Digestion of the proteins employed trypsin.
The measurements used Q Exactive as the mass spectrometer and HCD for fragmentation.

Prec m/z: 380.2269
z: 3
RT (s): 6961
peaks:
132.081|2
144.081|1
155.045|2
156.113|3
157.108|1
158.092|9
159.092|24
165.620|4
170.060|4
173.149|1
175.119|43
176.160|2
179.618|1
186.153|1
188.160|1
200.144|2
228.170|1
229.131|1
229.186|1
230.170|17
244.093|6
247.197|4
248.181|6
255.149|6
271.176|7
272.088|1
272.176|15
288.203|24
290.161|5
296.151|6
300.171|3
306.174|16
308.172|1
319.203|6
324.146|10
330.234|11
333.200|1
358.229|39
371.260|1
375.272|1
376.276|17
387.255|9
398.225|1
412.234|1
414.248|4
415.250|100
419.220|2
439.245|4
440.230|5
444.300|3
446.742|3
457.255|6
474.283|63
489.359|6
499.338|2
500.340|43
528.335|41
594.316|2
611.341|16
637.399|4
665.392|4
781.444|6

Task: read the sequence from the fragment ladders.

For precursor m/z 380.2269 and charge 3+: neutral mass 1137.659 Da.

The y ladder begins at 19.018 (water plus a proton) and is read from the C-terminus:
y1 175.119: +156.101 = R
y2 288.203: +113.084 = L/I
y3 474.283: +186.080 = W
y4 611.341: +137.058 = H
y6 781.444: +170.103 = a gap that may be A + V, or G + L/I (this step gives no order)
Last y -> MH+ (whole peptide): 357.22 = Q with the terminal +229.16

We read the b series from the N-terminus, starting from a proton (1.007):
b1 358.229: +357.222 = Q with the terminal +229.16
b2 415.250: +57.021 = G
b3 528.335: +113.085 = L/I
b4 665.392: +137.057 = H
Mass difference, last b ion to MH+ minus H2O: 455.26 = an unresolved gap

Answer: the peptide is (+229.16)-QGLHWLR, with calculated mass 1137.661 Da. The ladders do not distinguish L from I.

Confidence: 99%
Fragment matches:
y1: 175.119
y2: 288.203
y3: 474.283
y4: 611.341
y4^2+: 306.174
y6: 781.444
b1: 358.229
b2: 415.250
b3: 528.335
b4: 665.392
b4^2+: 333.200
y1-H2O: 157.108
y1-NH3: 158.092
y2-NH3: 271.176
y3-NH3: 457.255
y3-NH3^2+: 229.131
y4-NH3: 594.316
b2-NH3: 398.225
a1: 330.234
a2: 387.255
a3: 500.340
a4: 637.399
int WL-CO: 272.176
int HW-CO: 296.151
int WL: 300.171
int GLH: 308.172
int HW: 324.146
imm. W: 159.092
intact tag: 230.170